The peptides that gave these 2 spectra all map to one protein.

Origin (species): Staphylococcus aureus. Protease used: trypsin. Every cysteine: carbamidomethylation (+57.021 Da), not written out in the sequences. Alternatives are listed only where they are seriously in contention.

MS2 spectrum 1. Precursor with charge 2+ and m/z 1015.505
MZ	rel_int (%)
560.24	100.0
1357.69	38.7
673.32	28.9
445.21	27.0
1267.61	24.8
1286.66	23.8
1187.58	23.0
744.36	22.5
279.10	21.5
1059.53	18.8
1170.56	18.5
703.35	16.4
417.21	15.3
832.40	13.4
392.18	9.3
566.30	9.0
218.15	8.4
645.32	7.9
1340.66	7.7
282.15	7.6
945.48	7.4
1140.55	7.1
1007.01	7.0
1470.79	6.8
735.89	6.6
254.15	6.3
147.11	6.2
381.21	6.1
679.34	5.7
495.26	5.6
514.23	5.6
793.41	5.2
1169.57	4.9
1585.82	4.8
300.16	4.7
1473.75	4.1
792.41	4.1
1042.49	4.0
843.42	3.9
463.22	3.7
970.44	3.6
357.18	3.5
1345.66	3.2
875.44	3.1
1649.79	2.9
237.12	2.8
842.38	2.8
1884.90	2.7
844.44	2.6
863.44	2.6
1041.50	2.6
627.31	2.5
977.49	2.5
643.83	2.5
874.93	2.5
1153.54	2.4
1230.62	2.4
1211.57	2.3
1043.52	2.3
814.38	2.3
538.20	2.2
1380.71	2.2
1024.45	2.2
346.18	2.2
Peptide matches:
1) (pyro)-QGIYDIAVQNIEHANYAK	99%
Fragment annotation: 147.11 (y1); 218.15 (y2); 254.15 (a3); 279.10 (int. YD); 282.15 (b3); 300.16 (int. DIA); 357.18 (int. NIE); 381.21 (y3); 392.18 (int. IYD); 417.21 (a4); 445.21 (b4); 463.22 (int. YDIA); 495.26 (y4); 560.24 (b5); 566.30 (y5); 643.83 (y11++); 645.32 (a6); 673.32 (b6); 679.34 (y12++); 703.35 (y6); 735.89 (y13++); 744.36 (b7); 793.41 (y14++); 814.38 (y7-H2O); 832.40 (y7); 874.93 (y15++); 875.44 (y15++ M+1); 945.48 (y8); 1059.53 (y9); 1169.57 (y10-H2O); 1170.56 (y10-NH3); 1187.58 (y10); 1286.66 (y11); 1340.66 (y12-NH3); 1357.69 (y12); 1649.79 (b15)

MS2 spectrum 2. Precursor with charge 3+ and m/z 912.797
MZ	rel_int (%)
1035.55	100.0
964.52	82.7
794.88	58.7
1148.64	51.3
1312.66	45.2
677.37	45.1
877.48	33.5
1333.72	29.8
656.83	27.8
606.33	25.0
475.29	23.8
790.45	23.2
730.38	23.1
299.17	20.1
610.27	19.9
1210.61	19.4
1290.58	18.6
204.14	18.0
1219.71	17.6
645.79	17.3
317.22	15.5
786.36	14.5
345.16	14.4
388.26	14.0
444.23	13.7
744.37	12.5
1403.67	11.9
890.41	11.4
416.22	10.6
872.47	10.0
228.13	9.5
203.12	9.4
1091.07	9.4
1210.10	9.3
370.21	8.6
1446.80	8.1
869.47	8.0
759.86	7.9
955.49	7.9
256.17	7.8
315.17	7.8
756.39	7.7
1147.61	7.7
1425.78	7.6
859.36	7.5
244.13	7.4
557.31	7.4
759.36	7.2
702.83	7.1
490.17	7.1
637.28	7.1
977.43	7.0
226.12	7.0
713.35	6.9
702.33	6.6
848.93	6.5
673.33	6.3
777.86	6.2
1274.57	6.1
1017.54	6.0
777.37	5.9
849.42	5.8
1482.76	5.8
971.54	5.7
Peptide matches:
1) DKATSNICSNQALNALASSIAMSALGK	99%
Fragment annotation: 204.14 (y2); 226.12 (b2-H2O); 228.13 (int. NI); 244.13 (b2); 256.17 (int. ALA); 299.17 (int. ALN); 315.17 (b3); 317.22 (y3); 370.21 (int. ALNA); 388.26 (y4); 416.22 (b4); 475.29 (y5); 490.17 (int. CSNQ); 606.33 (y6); 610.27 (b11++); 637.28 (b12-NH3++); 645.79 (b12++); 677.37 (y7); 702.33 (b13++); 702.83 (b13++ M+1); 713.35 (b7-NH3); 730.38 (b7); 759.36 (b14++); 759.86 (b14++ M+1); 786.36 (b15-NH3++); 790.45 (y8); 794.88 (b15++); 877.48 (y9); 890.41 (b8); 964.52 (y10); 977.43 (b9); 1017.54 (y11-H2O); 1035.55 (y11); 1148.64 (y12); 1290.58 (b12); 1333.72 (y14); 1403.67 (b13); 1446.80 (y15)

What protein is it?
Probable glycine dehydrogenase (decarboxylating) subunit 1 (gcvPA, P64217).

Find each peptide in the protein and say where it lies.
DKATSNICSNQALNALASSIAMSALGK (323-349), QGIYDIAVQNIEHANYAK (350-367).

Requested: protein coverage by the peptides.
10% of the sequence (45 out of 448 residues).